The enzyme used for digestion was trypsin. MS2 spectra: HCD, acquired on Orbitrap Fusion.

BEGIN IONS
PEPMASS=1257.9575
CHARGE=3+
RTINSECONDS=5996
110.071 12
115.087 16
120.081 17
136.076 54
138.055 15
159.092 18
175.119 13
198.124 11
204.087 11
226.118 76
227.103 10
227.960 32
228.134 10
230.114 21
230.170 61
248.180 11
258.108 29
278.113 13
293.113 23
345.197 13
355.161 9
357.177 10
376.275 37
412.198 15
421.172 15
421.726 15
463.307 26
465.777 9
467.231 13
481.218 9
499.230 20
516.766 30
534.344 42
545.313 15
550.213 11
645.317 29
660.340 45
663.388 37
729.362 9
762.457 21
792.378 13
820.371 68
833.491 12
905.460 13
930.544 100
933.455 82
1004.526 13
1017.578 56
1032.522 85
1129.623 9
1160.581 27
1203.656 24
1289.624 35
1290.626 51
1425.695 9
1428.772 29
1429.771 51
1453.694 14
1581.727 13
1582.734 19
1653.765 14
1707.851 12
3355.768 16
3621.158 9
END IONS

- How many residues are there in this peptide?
  A total of 29 residues.

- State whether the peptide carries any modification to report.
  Yes, the peptide is modified: a TMT 6/10/11-plex tag on the N-terminus, carbamidomethylation on C5 and a TMT 6/10/11-plex tag on K29.

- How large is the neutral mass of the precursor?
  A neutral mass of 3770.851 Da follows from (m/z − 1.00728) × 3.

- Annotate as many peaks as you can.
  [(136.076, "imm Y"), (159.092, "imm W"), (198.124, "int. PQ-CO"), (226.118, "int. PQ"), (228.134, "int. VQ"), (230.114, "int. TQ"), (230.170, "intact tag"), (258.108, "int. QE"), (293.113, "int. EY"), (345.197, "b1"), (357.177, "int. VQE"), (376.275, "y1"), (412.198, "int. PQW"), (421.172, "int. QEY"), (463.307, "y2"), (465.777, "y7++"), (499.230, "int. PQWS"), (534.344, "y3"), (545.313, "b3"), (550.213, "int. QEYE"), (660.340, "b4"), (663.388, "y4"), (762.457, "y5"), (792.378, "a5"), (820.371, "b5"), (833.491, "y6"), (905.460, "a6"), (930.544, "y7"), (933.455, "b6"), (1004.526, "a7"), (1017.578, "y8"), (1032.522, "b7"), (1160.581, "b8"), (1203.656, "y9"), (1289.624, "b9"), (1290.626, "b9 13C"), (1428.772, "y11"), (1581.727, "b11"), (1582.734, "b11 13C")]

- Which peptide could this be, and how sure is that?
  1) [+229.1629]-DTVDC[+57.0215]LVQEYEAATQIDYPQWSPAVEASK[+229.1629], 0.99

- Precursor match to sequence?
  Calculated m/z: 1257.9536; error: +3.1 ppm.

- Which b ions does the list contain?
  b1, b3, b4, b5, b6, b7, b8, b9 and b11.

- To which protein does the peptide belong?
  Tubulin gamma-2 chain (gammaTub37C, P42271), residues 427 to 455.